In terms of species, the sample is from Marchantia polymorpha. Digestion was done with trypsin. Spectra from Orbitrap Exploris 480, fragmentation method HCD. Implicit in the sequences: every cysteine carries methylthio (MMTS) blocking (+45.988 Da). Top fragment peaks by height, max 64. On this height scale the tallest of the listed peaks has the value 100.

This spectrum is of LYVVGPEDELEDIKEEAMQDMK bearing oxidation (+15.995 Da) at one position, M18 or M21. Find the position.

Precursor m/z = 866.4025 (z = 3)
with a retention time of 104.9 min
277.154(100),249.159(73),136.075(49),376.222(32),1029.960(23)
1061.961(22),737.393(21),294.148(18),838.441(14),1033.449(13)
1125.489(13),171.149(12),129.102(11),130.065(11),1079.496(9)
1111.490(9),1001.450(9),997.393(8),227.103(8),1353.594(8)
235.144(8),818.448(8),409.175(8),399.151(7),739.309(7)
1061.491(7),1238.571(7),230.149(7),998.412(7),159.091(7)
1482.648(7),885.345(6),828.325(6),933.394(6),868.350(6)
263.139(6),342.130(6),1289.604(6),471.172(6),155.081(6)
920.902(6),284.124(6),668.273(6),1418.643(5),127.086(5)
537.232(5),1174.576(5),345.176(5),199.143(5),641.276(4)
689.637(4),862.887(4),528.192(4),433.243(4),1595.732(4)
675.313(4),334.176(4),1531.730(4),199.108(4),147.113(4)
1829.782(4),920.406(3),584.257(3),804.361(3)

y2 at 294.148, y3 at 409.175 and y4 at 537.232 can be matched with the modification on M21, but not with it on M18. The peptide is LYVVGPEDELEDIKEEAMQDM[+15.9949]K, with the modification on M21.

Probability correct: 0.99
Assignments: b2 (277.154), a2 (249.159), immonium Y (136.075), b3 (376.222), y18-CH4SO++ (1029.960), y18++ (1061.961), y2 (294.148), y17++ (1033.449), y9 (1125.489), int VV-CO (171.149), y1-H2O (129.102), y19-CH4SO++ (1079.496), y19++ (1111.490), y17-CH4SO++ (1001.450), y8 (997.393), int PE (227.103), y11 (1353.594), int YV-CO (235.144), y3 (409.175), int GPED (399.151), y6 (739.309), y9-CH4SO (1061.491), y10 (1238.571), y2-CH4SO (230.149), y12 (1482.648), y8-CH4SO (933.394), y7 (868.350), int YV (263.139), int PED (342.130), y11-CH4SO (1289.604), int PEDE (471.172), int GP (155.081), y15++ M+1 (920.902), int GPE (284.124), y5 (668.273), y12-CH4SO (1418.643), int GP-CO (127.086), y4 (537.232), y10-CH4SO (1174.576), y3-CH4SO (345.176), int VV (199.143), y14++ (862.887), y13 (1595.732), y6-CH4SO (675.313), y13-CH4SO (1531.730), int PE-CO (199.108), y1 (147.113), y15++ (920.406), int PEDEL (584.257)